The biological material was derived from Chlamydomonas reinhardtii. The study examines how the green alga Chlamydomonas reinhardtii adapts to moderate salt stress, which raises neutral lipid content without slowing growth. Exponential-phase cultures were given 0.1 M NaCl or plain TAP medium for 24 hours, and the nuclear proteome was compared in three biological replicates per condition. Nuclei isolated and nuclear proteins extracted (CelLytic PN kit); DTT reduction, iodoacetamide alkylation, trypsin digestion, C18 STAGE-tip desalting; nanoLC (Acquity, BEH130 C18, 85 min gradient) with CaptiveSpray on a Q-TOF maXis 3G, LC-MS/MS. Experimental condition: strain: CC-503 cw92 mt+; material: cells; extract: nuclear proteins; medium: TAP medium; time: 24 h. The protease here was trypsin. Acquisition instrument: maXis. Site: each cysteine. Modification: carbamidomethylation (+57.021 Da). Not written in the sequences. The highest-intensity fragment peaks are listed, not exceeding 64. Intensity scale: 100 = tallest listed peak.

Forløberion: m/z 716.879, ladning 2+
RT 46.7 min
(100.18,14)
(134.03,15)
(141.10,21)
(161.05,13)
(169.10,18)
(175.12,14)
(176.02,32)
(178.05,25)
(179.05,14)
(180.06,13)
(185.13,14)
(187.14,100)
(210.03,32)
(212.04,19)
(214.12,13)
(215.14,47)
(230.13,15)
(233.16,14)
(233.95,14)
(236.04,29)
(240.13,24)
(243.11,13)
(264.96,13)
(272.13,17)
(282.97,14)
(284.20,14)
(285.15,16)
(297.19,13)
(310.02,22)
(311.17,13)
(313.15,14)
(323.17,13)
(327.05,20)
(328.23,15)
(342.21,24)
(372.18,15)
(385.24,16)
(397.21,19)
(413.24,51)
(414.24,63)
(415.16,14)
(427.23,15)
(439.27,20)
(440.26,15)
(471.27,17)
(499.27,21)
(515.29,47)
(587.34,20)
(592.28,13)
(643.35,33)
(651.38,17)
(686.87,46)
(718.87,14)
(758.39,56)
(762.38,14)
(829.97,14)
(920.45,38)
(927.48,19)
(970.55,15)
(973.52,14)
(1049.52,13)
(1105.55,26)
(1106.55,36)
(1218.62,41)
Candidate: TLLGQYNQTPAAR
Probability: 0.99
Modifications: none
Explained intensity: 35%
Bond coverage: 8 of 12
Order not fixed by the main ion series: T1-L2, Y6-N7, P10-A12
Assignments:
* 175.12 = y1
* 414.24 = y4
* 515.29 = y5
* 643.35 = y6
* 920.45 = y8
* 1105.55 = y10
* 1218.62 = y11
* 215.14 = b2
* 328.23 = b3
* 385.24 = b4
* 397.21 = y4-NH3
* 187.14 = a2
* 240.13 = internal PAA
* 1106.55 = y10 iso1